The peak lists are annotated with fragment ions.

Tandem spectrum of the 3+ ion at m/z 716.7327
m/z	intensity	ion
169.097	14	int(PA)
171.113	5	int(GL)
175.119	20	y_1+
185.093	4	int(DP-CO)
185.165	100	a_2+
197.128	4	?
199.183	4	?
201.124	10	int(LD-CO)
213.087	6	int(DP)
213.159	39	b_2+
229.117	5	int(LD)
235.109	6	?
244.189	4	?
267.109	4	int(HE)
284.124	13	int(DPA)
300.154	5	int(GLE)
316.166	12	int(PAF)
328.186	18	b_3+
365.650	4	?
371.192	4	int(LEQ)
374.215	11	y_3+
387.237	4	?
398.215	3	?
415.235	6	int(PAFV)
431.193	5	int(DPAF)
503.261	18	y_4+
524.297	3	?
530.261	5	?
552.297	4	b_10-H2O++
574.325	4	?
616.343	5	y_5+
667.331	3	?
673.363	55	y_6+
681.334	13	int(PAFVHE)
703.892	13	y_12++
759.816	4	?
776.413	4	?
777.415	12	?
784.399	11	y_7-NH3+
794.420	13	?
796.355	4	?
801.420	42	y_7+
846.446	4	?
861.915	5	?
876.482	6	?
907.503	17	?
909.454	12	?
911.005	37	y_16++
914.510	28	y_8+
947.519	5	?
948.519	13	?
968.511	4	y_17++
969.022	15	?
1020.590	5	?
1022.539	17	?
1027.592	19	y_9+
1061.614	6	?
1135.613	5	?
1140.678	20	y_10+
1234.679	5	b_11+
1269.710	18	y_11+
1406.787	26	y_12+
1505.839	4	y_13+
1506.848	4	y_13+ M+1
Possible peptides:
1) VLDPAFVHELLIQGLEQAR [99%]
Modified residues: none | Chemical formula: C98H158N26O28 | Monoisotopic mass: 2147.1739 Da | Precursor mass error: +1.1 ppm | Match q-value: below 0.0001 | Observed mass: 2147.176 Da

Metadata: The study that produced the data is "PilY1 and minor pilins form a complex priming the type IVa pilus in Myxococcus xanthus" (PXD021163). Taxonomy: Myxococcus xanthus DK 1622. Sample details: strain: DK1622 derivative. Proteolysis: trypsin. Data were collected on Q Exactive.